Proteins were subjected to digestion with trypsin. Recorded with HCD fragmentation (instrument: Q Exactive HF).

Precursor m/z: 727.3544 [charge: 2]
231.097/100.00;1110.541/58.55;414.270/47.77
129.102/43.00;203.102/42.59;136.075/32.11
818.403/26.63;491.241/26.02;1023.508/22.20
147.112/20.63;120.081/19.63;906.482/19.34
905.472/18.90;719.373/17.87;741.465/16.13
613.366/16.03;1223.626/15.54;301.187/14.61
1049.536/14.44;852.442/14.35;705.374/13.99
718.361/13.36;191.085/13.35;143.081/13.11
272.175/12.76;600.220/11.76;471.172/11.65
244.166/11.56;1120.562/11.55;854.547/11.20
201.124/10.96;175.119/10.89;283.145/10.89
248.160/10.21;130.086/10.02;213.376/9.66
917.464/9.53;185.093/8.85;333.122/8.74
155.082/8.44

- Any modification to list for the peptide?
  Negative.

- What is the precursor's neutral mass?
  Using (m/z − 1.00728) × 2, the mass is 1452.694 Da.

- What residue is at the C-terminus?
  Lysine (K)

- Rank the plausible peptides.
  TEISGNFTINETK
Probability: 90%
Other contenders: none in contention

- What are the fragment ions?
  120.08 -> immonium F, 129.10 -> y1-H2O, 130.09 -> y1-NH3, 147.11 -> y1, 201.12 -> internal-IS, 203.10 -> a2, 231.10 -> b2, 248.16 -> y2, 491.24 -> y4, 705.37 -> y6, 718.36 -> parent-H2O²⁺, 852.44 -> y7, 1023.51 -> y9, 1110.54 -> y10, 1223.63 -> y11

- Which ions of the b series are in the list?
  b2.